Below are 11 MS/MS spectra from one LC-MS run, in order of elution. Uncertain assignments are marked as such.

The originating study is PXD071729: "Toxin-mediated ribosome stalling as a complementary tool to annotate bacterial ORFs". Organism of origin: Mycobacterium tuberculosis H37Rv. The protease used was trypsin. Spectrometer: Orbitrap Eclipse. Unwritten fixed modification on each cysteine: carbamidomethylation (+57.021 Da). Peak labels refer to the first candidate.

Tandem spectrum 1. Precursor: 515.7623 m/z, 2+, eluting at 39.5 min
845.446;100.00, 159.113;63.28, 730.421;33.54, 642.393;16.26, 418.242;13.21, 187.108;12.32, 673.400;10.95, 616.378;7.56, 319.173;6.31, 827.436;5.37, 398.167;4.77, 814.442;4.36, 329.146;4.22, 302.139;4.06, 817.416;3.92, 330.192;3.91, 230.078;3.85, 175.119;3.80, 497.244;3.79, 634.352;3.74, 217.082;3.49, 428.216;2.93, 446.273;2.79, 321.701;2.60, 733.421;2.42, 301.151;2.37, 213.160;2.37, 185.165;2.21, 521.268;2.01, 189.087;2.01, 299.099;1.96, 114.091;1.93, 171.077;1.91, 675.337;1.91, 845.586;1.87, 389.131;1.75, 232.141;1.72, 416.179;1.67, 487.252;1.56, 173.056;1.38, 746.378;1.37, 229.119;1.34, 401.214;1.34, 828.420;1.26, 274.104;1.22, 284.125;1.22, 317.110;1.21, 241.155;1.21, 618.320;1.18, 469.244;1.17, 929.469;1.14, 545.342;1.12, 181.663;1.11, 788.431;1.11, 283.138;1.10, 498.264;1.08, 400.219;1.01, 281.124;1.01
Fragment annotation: 175.119: y1 +R | 446.273: y4 +TAV | 545.342: y5 +V | 642.393: y6 +P | 321.701: y6^2 | 814.442: y8 +GD | 929.469: y9 +D | 217.082: b2 +TD | 274.104: b3 +G | 389.131: b4 +D | 189.087: a2
Proposed sequence: TDGDPVTAVR (confidence 90%)
Probably mixed in: SVDGGVVVSGR (2+), giving 187.108: b2 | 232.141: y2 | 319.173: y3 | 416.179: b5 | 418.242: y4 | 616.378: y6 | 673.400: y7 | 730.421: y8 | 845.446: y9

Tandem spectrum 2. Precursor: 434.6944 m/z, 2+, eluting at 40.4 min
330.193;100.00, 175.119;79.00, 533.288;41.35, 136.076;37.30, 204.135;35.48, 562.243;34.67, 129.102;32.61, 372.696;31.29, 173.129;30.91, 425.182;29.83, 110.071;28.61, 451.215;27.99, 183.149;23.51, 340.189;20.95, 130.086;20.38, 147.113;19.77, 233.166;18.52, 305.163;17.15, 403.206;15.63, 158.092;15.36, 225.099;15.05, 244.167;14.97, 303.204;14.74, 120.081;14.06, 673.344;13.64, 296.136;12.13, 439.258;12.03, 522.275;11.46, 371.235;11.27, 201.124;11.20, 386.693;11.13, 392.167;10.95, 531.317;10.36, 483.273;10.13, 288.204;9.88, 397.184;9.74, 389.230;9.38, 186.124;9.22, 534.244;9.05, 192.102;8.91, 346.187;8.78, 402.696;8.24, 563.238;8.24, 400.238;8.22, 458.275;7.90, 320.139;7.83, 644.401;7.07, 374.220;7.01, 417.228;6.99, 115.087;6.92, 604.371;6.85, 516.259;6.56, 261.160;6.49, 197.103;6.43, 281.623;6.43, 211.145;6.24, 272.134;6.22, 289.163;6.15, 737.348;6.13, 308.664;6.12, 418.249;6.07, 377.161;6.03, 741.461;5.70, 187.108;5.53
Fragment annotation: 175.119: y1 +R | 289.163: y2 +N | 533.288: y4 +PF | 737.348: y6 +GM(ox) | 158.092: y1-NH3 | 272.134: y2-NH3 | 516.259: y4-NH3 | 673.344: y6-CH4SO | 402.696: prec-CH4SO^2 | 120.081: imm(F)
Proposed sequence: MGM(ox)PFNR (confidence 85%); or M(ox)GMPFNR (confidence 15%)
Too few site-determining ions to place the modification firmly.

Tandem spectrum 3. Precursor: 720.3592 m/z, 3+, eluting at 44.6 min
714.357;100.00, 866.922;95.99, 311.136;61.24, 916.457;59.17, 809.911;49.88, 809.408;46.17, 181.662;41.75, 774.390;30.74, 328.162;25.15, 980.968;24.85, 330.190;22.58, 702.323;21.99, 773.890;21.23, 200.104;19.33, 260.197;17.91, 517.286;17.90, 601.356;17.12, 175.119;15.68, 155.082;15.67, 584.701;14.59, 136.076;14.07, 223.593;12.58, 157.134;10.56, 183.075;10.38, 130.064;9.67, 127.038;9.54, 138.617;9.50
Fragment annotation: 260.197: y2 +LK | 773.890: y15^2 | 809.408: y16^2 +A | 866.922: y17^2 +D | 916.457: y18^2 +V | 200.104: b2 +QA | 328.162: b3 +Q | 183.075: b2-NH3 | 311.136: b3-NH3 | 714.357: prec-H2O^3 | 155.082: int. PG | 774.390: y15^2 isotope | 809.911: y16^2 isotope
Proposed sequence: QAQVDAGARPGTTTEESAELK (confidence 60%); or QAQVDAGARPGTTTEESAEIK (confidence 30%)
Mass alone cannot separate the I and L versions.

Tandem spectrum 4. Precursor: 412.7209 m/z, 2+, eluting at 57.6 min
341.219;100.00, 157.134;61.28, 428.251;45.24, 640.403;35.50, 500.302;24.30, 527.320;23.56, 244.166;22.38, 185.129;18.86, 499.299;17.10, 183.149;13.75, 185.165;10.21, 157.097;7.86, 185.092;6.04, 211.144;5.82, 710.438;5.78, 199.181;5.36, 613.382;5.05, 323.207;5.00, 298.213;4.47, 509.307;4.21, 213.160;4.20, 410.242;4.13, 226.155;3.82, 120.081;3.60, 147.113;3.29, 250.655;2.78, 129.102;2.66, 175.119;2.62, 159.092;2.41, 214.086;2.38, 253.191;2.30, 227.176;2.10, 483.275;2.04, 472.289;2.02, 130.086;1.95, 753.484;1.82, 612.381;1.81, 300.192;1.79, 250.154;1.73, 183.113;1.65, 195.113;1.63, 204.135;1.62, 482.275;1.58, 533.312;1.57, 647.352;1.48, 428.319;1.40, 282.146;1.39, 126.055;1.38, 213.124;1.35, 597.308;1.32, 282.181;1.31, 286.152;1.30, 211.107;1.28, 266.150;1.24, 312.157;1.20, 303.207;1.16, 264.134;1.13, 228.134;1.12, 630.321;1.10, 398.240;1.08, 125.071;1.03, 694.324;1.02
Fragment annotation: 147.113: y1 +K | 204.135: y2 +G | 303.207: y3 +V | 597.308: y5 +FM(ox) | 228.134: b2 +LN | 129.102: y1-H2O | 130.086: y1-NH3 | 533.312: y5-CH4SO | 647.352: y6-CH4SO | 694.324: y6-NH3 | 211.107: b2-NH3 | 120.081: imm(F)
Proposed sequence: LNFM(ox)VGK (confidence 90%)
Probably mixed in: ALIVSPPK (2+), giving 185.129: b2 | 244.166: y2 | 298.213: b3 | 341.219: y3 | 428.251: y4 | 527.320: y5 | 640.403: y6 | 753.484: y7

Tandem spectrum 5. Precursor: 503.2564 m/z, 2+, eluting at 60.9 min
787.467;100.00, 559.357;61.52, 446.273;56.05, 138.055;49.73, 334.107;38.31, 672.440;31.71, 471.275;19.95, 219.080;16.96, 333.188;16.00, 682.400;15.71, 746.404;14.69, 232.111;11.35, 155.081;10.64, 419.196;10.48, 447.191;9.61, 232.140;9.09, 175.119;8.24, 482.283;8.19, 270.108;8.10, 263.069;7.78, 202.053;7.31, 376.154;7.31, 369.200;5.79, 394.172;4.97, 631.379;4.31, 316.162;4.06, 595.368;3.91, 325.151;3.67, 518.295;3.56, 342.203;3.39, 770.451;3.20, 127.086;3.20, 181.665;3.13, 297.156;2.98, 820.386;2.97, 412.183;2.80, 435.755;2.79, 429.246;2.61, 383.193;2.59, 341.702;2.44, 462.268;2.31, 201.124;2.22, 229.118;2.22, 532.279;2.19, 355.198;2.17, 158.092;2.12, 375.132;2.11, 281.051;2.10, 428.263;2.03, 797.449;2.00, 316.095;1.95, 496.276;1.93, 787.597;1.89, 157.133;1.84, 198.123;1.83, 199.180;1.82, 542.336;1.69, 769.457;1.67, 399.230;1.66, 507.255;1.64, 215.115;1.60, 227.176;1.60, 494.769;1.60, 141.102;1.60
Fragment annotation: 175.119: y1 +R | 518.295: y4 +TLE | 631.379: y5 +L | 746.404: y6 +D | 375.132: b3 +CVD | 158.092: y1-NH3 | 399.230: y3-H2O | 232.111: a2
Proposed sequence: CVDLTLER (confidence 90%)
Probably mixed in: AM(ox)DLILTGR (2+), giving 219.080: b2 | 232.140: y2 | 333.188: y3 | 334.107: b3 | 446.273: y4 | 447.191: b4 | 559.357: y5 | 672.440: y6 | 787.467: y7

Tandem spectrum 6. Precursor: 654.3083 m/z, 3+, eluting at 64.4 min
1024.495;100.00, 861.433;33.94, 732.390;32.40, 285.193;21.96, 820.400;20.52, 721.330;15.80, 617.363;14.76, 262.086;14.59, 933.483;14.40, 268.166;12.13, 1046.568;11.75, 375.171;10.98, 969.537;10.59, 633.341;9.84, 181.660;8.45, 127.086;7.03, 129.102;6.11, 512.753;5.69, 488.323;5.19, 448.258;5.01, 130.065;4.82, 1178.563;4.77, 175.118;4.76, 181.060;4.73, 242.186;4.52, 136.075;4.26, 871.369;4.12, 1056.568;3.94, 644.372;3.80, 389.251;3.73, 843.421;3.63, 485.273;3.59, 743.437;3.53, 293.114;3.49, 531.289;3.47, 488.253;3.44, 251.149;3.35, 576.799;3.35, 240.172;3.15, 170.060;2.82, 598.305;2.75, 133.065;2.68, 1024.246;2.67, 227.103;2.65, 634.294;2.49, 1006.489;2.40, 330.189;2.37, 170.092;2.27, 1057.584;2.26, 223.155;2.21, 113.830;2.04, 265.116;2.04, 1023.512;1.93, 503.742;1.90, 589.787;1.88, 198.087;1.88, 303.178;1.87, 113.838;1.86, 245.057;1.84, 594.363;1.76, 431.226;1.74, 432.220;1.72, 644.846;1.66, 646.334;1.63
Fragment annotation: 175.118: y1 +R | 303.178: y2 +Q | 432.220: y3 +E | 531.289: y4 +V | 644.372: y5 +L | 743.437: y6 +V | 969.537: y8 +PE | 485.273: y8^2 | 820.400: y15-H2O^2
Proposed sequence: SSESDAANTEPEVLVEQR (confidence 90%)
Probably mixed in: NM(ox)LLVSECVAR (2+), giving 262.086: b2 | 375.171: b3 | 488.253: b4 | 634.294: y5 | 721.330: y6 | 933.483: y8 | 1046.568: y9

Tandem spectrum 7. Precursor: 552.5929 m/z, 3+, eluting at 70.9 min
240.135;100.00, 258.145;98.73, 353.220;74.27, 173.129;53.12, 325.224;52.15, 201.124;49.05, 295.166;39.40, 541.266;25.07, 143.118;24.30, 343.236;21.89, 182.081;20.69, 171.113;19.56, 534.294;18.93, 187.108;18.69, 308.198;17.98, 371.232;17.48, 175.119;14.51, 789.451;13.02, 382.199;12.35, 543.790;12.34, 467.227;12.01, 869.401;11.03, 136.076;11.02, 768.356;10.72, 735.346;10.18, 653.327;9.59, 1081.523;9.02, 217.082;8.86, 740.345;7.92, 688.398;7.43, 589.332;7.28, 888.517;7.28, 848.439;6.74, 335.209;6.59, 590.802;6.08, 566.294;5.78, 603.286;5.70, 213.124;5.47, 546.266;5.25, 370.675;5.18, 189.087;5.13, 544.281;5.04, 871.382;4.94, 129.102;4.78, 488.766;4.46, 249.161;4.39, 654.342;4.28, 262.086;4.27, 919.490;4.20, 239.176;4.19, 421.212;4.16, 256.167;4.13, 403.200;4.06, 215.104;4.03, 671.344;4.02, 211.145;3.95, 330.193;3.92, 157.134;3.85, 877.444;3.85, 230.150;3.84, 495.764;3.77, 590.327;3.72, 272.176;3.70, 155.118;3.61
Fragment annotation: 175.119: y1 +R | 546.266: y5 | 603.286: y6 +G | 740.345: y7 +H | 370.675: y7^2 | 871.382: y8 +M | 1081.523: y10 +PL | 541.266: y10^2 | 590.802: y11^2 +V | 215.104: b2 +DV | 187.108: a2
Proposed sequence: DVTCVPLMHGGGQER (confidence 90%)

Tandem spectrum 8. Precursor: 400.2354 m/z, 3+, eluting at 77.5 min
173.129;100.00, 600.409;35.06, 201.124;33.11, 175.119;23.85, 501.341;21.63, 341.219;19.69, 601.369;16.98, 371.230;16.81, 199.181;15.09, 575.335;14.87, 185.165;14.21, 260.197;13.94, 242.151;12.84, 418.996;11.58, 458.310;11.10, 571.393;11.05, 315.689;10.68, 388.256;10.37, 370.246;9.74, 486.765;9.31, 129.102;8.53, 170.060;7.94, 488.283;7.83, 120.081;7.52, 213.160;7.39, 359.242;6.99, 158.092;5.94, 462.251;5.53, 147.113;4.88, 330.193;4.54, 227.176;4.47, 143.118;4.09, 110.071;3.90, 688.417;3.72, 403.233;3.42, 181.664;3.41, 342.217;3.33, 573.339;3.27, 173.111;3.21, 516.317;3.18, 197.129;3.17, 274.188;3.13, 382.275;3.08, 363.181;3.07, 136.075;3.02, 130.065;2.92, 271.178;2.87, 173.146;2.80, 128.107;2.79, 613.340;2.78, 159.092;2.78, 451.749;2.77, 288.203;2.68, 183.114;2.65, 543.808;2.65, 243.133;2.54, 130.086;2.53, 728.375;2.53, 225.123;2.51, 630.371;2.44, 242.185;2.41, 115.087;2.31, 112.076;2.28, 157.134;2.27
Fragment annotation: 175.119: y1 +R | 630.371: y5 | 315.689: y5^2 | 486.765: y9^2 | 227.176: b2 +IL | 158.092: y1-NH3 | 613.340: y5-NH3 | 728.375: y6-NH3 | 199.181: a2
Proposed sequence: ILAGVDGEIRR (confidence 90%)

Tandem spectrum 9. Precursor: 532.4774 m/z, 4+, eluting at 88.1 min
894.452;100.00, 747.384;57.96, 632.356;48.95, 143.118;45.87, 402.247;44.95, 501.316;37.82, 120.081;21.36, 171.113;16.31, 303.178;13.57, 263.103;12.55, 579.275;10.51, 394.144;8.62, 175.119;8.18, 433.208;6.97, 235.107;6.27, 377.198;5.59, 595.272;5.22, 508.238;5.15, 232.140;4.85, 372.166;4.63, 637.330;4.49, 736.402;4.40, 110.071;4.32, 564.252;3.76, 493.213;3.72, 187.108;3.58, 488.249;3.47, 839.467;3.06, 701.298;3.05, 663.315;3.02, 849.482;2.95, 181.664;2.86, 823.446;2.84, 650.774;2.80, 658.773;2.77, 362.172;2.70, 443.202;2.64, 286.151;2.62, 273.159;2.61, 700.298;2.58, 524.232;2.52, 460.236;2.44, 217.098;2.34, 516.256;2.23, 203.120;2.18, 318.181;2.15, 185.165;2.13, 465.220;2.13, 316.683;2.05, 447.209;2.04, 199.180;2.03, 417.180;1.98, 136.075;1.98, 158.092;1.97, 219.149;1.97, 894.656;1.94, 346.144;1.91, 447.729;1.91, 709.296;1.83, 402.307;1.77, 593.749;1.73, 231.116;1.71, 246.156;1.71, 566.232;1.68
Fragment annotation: 175.119: y1 +R | 246.156: y2 +A | 377.198: y3 +M | 508.238: y4 +M | 579.275: y5 +A | 235.107: b2 +AY | 372.166: b3 +H | 443.202: b4 +A | 593.749: b11^2 | 650.774: b12^2 +N | 701.298: b13^2 +T | 158.092: y1-NH3 | 217.098: b2-H2O | 110.071: imm(H) | 136.075: imm(Y)
Proposed sequence: AYHAMSSTHEANTM(ox)AMMAR (confidence 50%); or AYHAM(ox)SSTHEANTMAMMAR (confidence 30%); or AYHAMSSTHEANTMAM(ox)MAR (confidence 10%)
Too few site-determining ions to place the modification firmly.
Probably mixed in: AVFDMVVAGR (2+), giving 171.113: b2 | 232.140: y2 | 303.178: y3 | 318.181: b3 | 402.247: y4 | 433.208: b4 | 501.316: y5 | 564.252: b5 | 632.356: y6 | 663.315: b6 | 747.384: y7 | 894.452: y8

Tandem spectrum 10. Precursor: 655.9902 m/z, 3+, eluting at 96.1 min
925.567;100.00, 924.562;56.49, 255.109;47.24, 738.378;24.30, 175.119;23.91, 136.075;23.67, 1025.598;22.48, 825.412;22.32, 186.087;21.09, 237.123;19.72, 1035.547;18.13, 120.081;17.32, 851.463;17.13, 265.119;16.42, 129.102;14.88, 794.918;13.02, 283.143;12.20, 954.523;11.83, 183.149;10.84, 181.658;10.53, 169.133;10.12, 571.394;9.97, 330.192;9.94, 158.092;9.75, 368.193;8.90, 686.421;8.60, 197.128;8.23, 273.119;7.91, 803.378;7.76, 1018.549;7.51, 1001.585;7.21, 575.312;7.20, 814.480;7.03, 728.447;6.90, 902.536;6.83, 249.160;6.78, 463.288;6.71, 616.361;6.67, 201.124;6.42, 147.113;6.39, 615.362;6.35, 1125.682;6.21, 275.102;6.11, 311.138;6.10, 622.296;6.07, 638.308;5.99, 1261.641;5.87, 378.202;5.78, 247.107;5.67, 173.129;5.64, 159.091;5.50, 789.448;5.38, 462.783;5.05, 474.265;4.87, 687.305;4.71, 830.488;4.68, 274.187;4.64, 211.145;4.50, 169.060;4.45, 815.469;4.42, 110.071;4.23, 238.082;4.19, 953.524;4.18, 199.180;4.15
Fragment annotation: 175.119: y1 +R | 474.265: y4 +ALD | 575.312: y5 +T | 738.378: y6 +Y | 825.412: y7 +S | 1035.547: y9 +PI | 1261.641: y11 +PE | 158.092: y1-NH3 | 273.119: y2-NH3 | 687.305: b7-H2O | 136.075: imm(Y) | 159.091: imm(W)
Proposed sequence: ATSSATWPEPISYTALDR (confidence 90%)

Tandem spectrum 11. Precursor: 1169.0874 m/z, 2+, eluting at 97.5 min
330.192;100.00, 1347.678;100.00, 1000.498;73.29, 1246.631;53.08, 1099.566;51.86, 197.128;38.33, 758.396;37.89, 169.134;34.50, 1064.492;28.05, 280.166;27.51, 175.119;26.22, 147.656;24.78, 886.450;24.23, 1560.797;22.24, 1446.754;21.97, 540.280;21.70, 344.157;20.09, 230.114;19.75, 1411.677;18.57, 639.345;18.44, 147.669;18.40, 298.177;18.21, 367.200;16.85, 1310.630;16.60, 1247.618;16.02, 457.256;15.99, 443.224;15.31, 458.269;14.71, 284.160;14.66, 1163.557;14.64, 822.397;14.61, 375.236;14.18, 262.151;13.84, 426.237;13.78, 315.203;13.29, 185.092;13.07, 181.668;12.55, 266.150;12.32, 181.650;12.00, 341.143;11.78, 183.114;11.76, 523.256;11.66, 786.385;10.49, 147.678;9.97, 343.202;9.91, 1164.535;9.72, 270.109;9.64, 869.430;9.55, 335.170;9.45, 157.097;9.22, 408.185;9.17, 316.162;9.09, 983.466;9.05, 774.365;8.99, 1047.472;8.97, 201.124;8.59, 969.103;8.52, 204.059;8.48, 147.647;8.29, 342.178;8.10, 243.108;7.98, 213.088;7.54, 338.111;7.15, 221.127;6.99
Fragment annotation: 175.119: y1 +R | 262.151: y2 +S | 375.236: y3 +L | 822.397: y7 | 1064.492: y9 +NQ | 1163.557: y10 +V | 1310.630: y11 +F | 1411.677: y12 +T | 201.124: b2 +LS | 458.269: y4-CH4SO | 758.396: y7-CH4SO | 886.450: y8-CH4SO | 1000.498: y9-CH4SO | 1047.472: y9-NH3 | 1099.566: y10-CH4SO | 1246.631: y11-CH4SO | 1347.678: y12-CH4SO | 1446.754: y13-CH4SO | 1560.797: y14-CH4SO | 183.114: b2-H2O | 367.200: b4-H2O
Proposed sequence: LSSPVTQNVTFVNQGGWM(ox)LSR (confidence 90%)